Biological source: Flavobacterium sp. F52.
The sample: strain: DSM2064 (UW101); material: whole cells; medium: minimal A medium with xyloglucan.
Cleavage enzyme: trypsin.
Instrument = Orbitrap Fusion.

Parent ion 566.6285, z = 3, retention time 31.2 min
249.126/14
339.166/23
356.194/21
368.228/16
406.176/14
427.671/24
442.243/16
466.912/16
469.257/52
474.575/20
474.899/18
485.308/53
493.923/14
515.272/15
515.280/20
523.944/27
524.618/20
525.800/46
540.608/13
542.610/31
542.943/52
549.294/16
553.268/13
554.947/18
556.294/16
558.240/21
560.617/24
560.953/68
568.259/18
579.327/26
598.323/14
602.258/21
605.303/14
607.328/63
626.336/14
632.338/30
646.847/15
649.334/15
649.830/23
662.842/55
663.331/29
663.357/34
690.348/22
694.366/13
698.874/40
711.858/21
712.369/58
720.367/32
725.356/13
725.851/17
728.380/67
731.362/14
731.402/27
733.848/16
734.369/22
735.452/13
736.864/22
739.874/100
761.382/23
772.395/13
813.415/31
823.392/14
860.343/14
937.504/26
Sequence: EINQYISDHIGPIAK - 90%
Calculated monoisotopic mass: 1696.8784 Da
Mass error: -8.7 ppm
Bond coverage: 6 of 14
Precursor neutral mass: 1696.864 Da
Fragment assignments:
ion	m/z
b3-H2O	339.166
INQ internal	356.194
y7++	368.228
y9++	469.257
y5	485.308
y10++	525.800
precursor-NH3+++	560.953
y11-H2O++	598.323
y11++	607.328
y12-NH3++	662.842
y13++	728.380
y7	735.452
b6	761.382
y9	937.504